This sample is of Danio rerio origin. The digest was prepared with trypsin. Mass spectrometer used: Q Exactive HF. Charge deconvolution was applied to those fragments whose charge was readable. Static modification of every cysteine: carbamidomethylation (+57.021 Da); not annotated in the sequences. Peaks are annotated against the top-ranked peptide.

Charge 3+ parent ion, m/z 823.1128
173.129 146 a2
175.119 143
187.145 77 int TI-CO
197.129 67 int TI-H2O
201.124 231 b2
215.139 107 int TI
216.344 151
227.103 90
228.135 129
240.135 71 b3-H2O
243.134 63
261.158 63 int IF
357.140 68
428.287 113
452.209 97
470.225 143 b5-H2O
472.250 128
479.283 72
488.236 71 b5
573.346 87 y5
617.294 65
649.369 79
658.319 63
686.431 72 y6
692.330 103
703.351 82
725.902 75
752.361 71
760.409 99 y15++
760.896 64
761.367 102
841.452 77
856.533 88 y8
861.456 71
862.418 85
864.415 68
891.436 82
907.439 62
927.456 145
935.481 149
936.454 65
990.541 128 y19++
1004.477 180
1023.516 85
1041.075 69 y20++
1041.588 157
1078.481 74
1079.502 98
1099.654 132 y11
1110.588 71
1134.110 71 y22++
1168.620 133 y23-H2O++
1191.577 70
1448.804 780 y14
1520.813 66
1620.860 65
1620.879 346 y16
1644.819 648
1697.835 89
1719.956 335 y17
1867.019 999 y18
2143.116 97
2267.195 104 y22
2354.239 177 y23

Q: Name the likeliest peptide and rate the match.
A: ISGETIFVTAPHDATAGIIGVNRK
Match confidence: 99%
Not ruled out: none in contention

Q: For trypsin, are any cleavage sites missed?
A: 1; cleavage was missed after R23.

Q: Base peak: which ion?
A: m/z 1867.019 is assigned as y18, that is, the last 18 residues (FVTAPHDATAGIIGVNRK), charge 1+.

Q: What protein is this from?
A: Clathrin heavy chain (cltca, A0A286YAZ4), residues 298 to 321.